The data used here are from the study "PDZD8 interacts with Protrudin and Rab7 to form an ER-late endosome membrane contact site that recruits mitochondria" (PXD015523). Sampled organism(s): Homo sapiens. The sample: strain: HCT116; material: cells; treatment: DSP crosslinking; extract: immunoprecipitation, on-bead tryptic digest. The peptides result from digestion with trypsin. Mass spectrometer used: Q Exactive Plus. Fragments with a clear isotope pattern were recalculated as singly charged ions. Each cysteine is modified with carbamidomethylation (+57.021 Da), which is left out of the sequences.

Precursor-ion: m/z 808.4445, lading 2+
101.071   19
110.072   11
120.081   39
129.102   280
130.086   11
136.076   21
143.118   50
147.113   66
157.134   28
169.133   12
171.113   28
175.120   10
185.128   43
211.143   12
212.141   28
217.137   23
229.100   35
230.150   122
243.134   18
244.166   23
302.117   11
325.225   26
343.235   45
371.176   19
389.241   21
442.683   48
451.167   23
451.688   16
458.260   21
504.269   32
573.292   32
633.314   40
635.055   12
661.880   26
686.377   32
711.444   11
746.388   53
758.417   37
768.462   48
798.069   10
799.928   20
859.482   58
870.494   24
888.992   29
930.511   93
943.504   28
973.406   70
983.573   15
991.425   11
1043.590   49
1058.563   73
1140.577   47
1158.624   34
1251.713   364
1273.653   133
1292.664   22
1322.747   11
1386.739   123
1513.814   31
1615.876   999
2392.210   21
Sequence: TKLDDLALLEDLEK 99%
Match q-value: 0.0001 | Protein: Serine/threonine-protein kinase PRP4 homolog (PRP4K, Q13523) | Position in protein: 98-111 | Protein's organism: Homo sapiens | Order taken from the database: T1-K2, L12-E13
Explained peaks: 129.10 y1-H2O, 130.09 y1-NH3, 147.11 y1, 212.14 b2-H2O, 230.15 b2, 325.23 b3-H2O, 343.24 b3, 389.24 y3, 458.26 b4, 504.27 y4, 573.29 b5, 633.31 y5, 686.38 b6, 746.39 y6, 799.93 p-NH3++, 859.48 y7, 870.49 b8, 930.51 y8, 983.57 b9, 1043.59 y9, 1158.62 y10, 1273.65 y11, 1386.74 y12, 1615.88 p